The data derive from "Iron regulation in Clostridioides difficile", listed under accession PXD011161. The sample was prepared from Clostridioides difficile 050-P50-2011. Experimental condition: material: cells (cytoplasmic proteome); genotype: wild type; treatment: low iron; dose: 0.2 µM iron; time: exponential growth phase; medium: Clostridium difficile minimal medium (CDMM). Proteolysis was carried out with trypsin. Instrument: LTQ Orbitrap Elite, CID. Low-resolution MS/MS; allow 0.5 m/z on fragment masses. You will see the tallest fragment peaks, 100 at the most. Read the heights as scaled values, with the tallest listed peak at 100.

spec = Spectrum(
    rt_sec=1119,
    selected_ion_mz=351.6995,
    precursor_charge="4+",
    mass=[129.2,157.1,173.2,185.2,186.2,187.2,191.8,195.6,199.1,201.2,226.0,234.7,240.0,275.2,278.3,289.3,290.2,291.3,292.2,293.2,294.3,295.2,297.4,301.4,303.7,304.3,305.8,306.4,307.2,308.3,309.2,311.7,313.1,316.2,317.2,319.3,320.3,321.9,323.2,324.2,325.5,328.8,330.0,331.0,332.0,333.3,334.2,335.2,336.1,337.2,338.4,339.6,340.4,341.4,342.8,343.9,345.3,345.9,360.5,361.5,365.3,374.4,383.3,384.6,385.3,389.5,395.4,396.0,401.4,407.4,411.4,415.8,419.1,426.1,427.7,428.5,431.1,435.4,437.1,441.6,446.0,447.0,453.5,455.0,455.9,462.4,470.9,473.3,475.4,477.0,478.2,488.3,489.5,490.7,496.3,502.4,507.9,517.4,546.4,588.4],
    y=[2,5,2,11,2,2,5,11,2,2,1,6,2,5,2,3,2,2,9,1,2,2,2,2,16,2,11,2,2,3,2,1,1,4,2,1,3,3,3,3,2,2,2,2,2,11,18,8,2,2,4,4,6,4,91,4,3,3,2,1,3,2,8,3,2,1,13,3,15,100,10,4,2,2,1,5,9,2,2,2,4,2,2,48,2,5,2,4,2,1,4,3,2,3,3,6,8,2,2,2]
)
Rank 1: IAPTISTSKDDKK
Confidence: almost certain
Modifications: none | Formula: C60H106N16O22 | Monoisotopic mass: 1402.7668 Da | Precursor mass error: +1.5 ppm | Explained intensity: 52% | Backbone bonds with an ion: 8 of 12
Labelled peaks: 275.2 (y2+); 195.6 (y3++); 411.4 (y7++); 455.0 (y8++); 303.7 (y8+++); 407.4 (y11+++); 431.1 (y12+++); 185.2 (b2+); 383.3 (b4+); 496.3 (b5+); 292.2 (b6++); 342.8 (b7++)